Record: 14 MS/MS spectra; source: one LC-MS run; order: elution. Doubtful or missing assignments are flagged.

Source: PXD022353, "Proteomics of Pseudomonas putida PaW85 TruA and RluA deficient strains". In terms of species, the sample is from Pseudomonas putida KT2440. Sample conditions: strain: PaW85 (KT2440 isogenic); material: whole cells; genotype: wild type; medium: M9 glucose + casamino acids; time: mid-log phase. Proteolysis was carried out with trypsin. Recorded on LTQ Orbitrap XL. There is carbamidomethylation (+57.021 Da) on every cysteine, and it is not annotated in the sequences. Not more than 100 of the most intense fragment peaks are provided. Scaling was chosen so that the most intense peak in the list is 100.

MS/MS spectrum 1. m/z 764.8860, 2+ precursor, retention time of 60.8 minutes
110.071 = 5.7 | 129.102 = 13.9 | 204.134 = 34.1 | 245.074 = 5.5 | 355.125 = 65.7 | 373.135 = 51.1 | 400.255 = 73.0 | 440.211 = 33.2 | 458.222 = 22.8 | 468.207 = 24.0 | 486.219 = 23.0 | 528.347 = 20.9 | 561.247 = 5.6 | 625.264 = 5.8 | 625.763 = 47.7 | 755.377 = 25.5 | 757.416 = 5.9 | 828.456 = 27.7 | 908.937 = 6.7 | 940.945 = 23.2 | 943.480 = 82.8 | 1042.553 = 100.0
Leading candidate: EGADIVDANDKPVGK with an M+1 precursor
Est. probability: 99%
Elemental formula: C64H106N18O25; Precursor neutral mass: 1527.757 Da (M+1 peak); Residues whose order the peaks leave open: E1-D4, N9-D10, P12-V13, G14-K15
Peak assignments:
ion	m/z
y1-H2O	129.102
y2	204.134
b4-H2O	355.125
b4	373.135
y4	400.255
a5	458.222
b5-H2O	468.207
b5	486.219
y5	528.347
prec-H2O++	755.377
y7	757.416
y8	828.456
y9	943.480
y10	1042.553

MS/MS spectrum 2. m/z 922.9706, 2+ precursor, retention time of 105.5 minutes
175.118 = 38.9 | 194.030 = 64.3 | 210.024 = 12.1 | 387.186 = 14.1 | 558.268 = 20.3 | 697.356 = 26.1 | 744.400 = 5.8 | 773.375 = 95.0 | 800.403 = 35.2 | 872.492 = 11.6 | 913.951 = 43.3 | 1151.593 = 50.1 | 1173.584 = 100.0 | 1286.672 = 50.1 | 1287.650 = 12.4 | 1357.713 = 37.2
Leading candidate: MLNQALGEDKANGLVDR with an M+1 precursor
Est. probability: 90%
Elemental formula: C76H130N24O27S; Precursor neutral mass: 1843.927 Da (M+1 peak); Residues whose order the peaks leave open: M1-L2, N3-Q4, G7-D9, A11-D16
Peak assignments:
ion	m/z
y1	175.118
b5	558.268
y7	744.400
y15++	800.403
y8	872.492
prec-NH3++	913.951
y11	1173.584
y12	1286.672
y13	1357.713

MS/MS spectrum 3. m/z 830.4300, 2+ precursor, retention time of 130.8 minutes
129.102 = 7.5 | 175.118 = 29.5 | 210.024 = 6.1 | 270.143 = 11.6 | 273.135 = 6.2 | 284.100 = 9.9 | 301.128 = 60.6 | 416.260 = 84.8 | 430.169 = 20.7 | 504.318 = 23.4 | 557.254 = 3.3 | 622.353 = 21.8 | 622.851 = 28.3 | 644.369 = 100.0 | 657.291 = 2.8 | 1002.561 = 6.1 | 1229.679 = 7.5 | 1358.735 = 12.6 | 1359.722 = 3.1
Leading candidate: YHEAGVAAQVEPFIK with an M+1 precursor
Est. probability: 90%
Elemental formula: C77H115N19O22; Precursor neutral mass: 1658.845 Da (M+1 peak); Residues whose order the peaks leave open: Y1-H2, A4-V6, A7-E11, P12-K15
Peak assignments:
ion	m/z
y1-H2O	129.102
a2	273.135
b2	301.128
b3	430.169
y4	504.318
b6	657.291
y9	1002.561
y12	1229.679
y13	1358.735

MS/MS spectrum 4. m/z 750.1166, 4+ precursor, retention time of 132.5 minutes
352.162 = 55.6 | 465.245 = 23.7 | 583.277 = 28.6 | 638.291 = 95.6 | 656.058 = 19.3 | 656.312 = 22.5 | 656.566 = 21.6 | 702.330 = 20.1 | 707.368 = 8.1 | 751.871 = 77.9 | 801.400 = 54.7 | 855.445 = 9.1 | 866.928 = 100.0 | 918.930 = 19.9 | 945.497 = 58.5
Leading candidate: VDHLLETGANDVMVVKPCAGSLDDRER with an M+1 precursor
Est. probability: 75%
Alternatives: VDHLLETGAN(+0.98)DVMVVKPCAGSLDDRER (confidence 15%)
Either deamidation, or the instrument picked a heavier isotope.
Precursor neutral mass: 2996.437 Da (M+1 peak)
Peak assignments under the best match:
ion	m/z
b3	352.162
b4	465.245
b11++	583.277
y11++	638.291
y12++	702.330
b6	707.368
y13++	751.871
y14++	801.400
y15++	866.928

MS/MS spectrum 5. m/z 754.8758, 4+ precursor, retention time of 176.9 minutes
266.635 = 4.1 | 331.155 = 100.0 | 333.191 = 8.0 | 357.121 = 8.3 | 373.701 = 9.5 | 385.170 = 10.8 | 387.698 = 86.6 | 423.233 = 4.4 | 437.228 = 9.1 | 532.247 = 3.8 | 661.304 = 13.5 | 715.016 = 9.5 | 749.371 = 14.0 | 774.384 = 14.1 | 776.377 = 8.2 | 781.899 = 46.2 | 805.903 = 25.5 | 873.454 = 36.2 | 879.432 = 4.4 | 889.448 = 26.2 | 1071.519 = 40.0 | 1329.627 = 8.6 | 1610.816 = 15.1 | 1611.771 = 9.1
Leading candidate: HGLSHELVPTADFPALYFDKGCVDAVR with an M+2 precursor
Est. probability: 90%
Elemental formula: C136H204N36O40S; Precursor neutral mass: 3015.474 Da (M+2 peak); Residues whose order the peaks leave open: H1-H5, P9-D12, P14-L16, Y17-K20, G21-R27
Peak assignments:
ion	m/z
b5++	266.635
b6++	331.155
int(PTAD)	385.170
b7++	387.698
b8++	437.228
b6	661.304
b7	774.384
y7	776.377
y14++	805.903
b8	873.454
y15++	879.432
y19++	1071.519
y11	1329.627
y14	1610.816

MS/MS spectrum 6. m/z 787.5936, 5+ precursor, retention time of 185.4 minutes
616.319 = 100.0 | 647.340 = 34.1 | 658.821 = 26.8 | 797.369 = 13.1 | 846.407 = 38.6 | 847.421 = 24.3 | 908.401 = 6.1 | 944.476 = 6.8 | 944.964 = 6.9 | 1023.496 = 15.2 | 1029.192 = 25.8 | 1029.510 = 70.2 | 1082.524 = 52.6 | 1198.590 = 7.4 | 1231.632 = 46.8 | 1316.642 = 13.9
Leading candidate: LLEEQYAPSLVVGHHADGGAPVVFEPHPTYDNLFGR with an M+2 precursor
Est. probability: 55%
Alternatives: something unlisted (confidence 45%)
Precursor neutral mass: 3932.932 Da (M+2 peak)
Peak assignments:
ion	m/z
y11++	658.821
y14++	846.407
b7	847.421
b8	944.476
y29+++	1029.192
y9	1082.524
y22++	1198.590
y11	1316.642

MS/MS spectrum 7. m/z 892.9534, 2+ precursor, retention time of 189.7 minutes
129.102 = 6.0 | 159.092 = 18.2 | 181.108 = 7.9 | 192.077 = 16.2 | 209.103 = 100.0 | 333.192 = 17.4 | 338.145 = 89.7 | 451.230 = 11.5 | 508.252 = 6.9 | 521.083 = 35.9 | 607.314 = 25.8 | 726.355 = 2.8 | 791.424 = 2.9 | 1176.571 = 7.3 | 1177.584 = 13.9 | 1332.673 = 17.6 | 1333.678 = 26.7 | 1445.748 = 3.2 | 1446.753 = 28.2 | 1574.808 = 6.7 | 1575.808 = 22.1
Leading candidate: AHELGVMEVAHYLWK with an M+2 precursor
Est. probability: 85%
Alternatives: something unlisted (confidence 15%)
Elemental formula: C83H123N21O21S; Precursor neutral mass: 1783.892 Da (M+2 peak); Residues whose order the peaks leave open: A1-H2, M7-L13, W14-K15
Peak assignments:
ion	m/z
y1-H2O	129.102
immonium W	159.092
a2	181.108
b2	209.103
y2	333.192
b3	338.145
b4	451.230
b5	508.252
b6	607.314
y9	1176.571
y9 iso1	1177.584
y11	1332.673
y11 iso1	1333.678
y12	1445.748
y12 iso1	1446.753
y13	1574.808
y13 iso1	1575.808

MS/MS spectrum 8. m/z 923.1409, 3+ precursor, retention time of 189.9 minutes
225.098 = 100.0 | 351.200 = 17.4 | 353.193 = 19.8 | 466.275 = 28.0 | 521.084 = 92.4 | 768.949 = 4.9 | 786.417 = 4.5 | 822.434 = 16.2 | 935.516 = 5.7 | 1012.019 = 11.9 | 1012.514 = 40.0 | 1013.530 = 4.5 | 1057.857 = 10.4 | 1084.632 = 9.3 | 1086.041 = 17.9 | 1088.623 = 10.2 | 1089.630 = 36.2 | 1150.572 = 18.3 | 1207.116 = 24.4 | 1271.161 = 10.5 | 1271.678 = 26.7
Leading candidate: SHKIEFPCDDYPIKVIGDTVVGFK with an M+3 precursor
Est. probability: 90%
Elemental formula: C127H194N30O37S; Precursor neutral mass: 2766.401 Da (M+3 peak); Residues whose order the peaks leave open: S1-H2, E5-F6, P7-V15, G17-V21, G22-K24
Peak assignments:
ion	m/z
b2	225.098
y3	351.200
b3	353.193
b4	466.275
y8	822.434
y9	935.516
y18++	1012.019
y18++ iso1	1012.514

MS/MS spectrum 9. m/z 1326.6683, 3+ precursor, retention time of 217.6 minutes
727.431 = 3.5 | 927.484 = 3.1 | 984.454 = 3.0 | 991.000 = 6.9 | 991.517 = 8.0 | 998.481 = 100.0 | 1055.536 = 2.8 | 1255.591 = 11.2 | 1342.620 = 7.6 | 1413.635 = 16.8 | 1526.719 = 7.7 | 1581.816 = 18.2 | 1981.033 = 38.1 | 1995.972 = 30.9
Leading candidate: KLDELKPSIQWWEAGAQPPQFLASGDVVMSSAYNGR with an M+2 precursor
Est. probability: 60%
Alternatives: something unlisted (confidence 40%)
Precursor neutral mass: 3976.983 Da (M+2 peak)
Peak assignments:
ion	m/z
b6	727.431
y9	984.454
b17++	991.000
y19++	998.481
y12	1255.591
y13	1342.620
y14	1413.635
y15	1526.719
b17	1981.033
y19	1995.972

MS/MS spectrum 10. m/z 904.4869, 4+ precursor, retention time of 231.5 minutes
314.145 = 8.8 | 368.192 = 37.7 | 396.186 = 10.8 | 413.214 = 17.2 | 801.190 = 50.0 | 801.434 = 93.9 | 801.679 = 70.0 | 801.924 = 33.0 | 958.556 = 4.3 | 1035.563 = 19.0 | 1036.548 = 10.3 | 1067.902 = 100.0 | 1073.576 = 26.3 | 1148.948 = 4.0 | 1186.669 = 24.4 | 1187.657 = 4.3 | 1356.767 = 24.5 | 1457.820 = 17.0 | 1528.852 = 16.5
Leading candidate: AVAGNPPGVAQIKGPDIQDWAATGLLDADVLKDVAK with an M+1 precursor
Est. probability: 40%
Alternatives: AVAGNPPGVAQIKGPDIQDWAATGLLDGDVLKEVAK with an M+1 precursor (confidence 15%); something unlisted (confidence 45%)
The fragments do not clearly separate these candidates.
Precursor neutral mass: 3613.918 Da (M+1 peak)
Peak assignments under the best match:
ion	m/z
b5-NH3	396.186
b5	413.214
y9	958.556
y30+++	1035.563
y31+++	1067.902
y10	1073.576
y11	1186.669
y13	1356.767
y14	1457.820
y15	1528.852

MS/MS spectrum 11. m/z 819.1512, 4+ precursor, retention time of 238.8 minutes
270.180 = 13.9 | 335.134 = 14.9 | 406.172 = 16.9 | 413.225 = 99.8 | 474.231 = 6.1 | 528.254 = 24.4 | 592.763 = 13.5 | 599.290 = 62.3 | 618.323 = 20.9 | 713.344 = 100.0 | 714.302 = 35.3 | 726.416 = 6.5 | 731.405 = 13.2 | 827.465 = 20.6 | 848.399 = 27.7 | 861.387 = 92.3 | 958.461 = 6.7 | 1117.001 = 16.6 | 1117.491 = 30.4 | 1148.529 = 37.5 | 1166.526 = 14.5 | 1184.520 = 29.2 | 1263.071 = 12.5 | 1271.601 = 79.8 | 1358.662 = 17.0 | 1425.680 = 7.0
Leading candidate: VLGYNALPLVSCDFNHNPLSSIFDAN(+0.98)HTR with an M+1 precursor
Est. probability: 90%
Elemental formula: C145H218N40O45S; Precursor neutral mass: 3272.576 Da (M+1 peak); Residues whose order the peaks leave open: V1-G3, Y4-A6, P8-L9, S11-N17, P18-L19, S20-I22, F23-D24, H27-R29
Peak assignments:
ion	m/z
b3	270.180
int(GYN)	335.134
int(GYNA)	406.172
y3	413.225
y4	528.254
y5	599.290
b6	618.323
b7	731.405
y7	861.387
y19++	1117.001
y10	1148.529
y20++	1166.526
y22-NH3++	1263.071
y22++	1271.601
y12	1358.662

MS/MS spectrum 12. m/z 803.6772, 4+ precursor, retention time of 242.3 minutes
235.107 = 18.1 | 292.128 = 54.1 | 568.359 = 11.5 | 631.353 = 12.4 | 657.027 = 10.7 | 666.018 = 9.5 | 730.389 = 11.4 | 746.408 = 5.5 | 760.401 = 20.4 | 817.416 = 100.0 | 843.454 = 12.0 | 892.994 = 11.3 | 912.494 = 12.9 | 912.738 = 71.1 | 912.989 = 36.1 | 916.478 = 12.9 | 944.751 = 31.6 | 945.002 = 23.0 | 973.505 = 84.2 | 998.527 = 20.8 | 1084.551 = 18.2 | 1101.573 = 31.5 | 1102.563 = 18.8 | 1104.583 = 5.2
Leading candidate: YRDSLDDLAHSLKTPLAVLQGVGESLQQR with an M+2 precursor
Est. probability: 90%
Elemental formula: C139H229N41O46; Precursor neutral mass: 3210.680 Da (M+2 peak); Residues whose order the peaks leave open: Y1-V18, S25-R29
Peak assignments:
ion	m/z
y5	631.353
b18+++	666.018
b20+++	746.408
y6	760.401
y7	817.416
y8	916.478
y9	973.505
b18++	998.527
y10-NH3	1084.551
y10	1101.573

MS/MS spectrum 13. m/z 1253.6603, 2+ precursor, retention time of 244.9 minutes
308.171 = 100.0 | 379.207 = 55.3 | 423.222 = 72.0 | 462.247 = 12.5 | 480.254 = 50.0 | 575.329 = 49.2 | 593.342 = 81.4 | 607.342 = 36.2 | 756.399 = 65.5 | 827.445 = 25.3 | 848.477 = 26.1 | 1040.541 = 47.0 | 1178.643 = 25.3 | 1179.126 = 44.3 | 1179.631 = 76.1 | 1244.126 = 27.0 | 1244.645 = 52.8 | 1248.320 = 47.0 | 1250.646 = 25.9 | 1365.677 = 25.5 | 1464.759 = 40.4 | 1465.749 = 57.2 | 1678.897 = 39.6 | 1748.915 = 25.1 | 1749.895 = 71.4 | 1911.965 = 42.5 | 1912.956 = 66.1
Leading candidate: GIHATLYANVVDTSVDLQALFEK with an M+2 precursor
Est. probability: 99%
Elemental formula: C113H178N28O36; Precursor neutral mass: 2505.306 Da (M+2 peak); Residues whose order the peaks leave open: G1-H3, N9-V10, T13-D16, L17-Q18, A19-L20, F21-K23
Peak assignments:
ion	m/z
b3	308.171
b4	379.207
y3	423.222
b5-H2O	462.247
b5	480.254
b6-H2O	575.329
b6	593.342
y5	607.342
b7	756.399
b8	827.445
y7	848.477
b10	1040.541
prec-NH3++	1244.126
y11	1250.646
y12	1365.677
y13	1464.759
y16	1748.915
y17	1911.965
y17 iso1	1912.956

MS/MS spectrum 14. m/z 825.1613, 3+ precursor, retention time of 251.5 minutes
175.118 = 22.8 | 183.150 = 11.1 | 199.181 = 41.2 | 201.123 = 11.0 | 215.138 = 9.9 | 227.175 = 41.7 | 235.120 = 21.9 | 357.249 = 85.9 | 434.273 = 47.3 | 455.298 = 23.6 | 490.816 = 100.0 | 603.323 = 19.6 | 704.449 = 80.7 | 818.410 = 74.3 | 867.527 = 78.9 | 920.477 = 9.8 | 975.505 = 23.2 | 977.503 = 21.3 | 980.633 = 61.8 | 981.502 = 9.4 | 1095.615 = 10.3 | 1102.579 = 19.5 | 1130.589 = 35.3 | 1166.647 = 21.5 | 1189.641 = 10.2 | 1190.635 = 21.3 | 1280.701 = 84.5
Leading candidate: RKVIDALIALVNAEVYPHIPLK with an M+1 precursor
Est. probability: 90%
Elemental formula: C116H194N30O29; Precursor neutral mass: 2472.462 Da (M+1 peak); Residues whose order the peaks leave open: R1-I8, L10-V11, E14-Y16, P17-I19, P20-K22
Peak assignments:
ion	m/z
int(LI-CO)	199.181
int(LI)	227.175
int(PH)	235.120
y3	357.249
b8++	455.298
b9++	490.816
y6	704.449
b9	980.633
y9	1095.615
y10	1166.647
y11	1280.701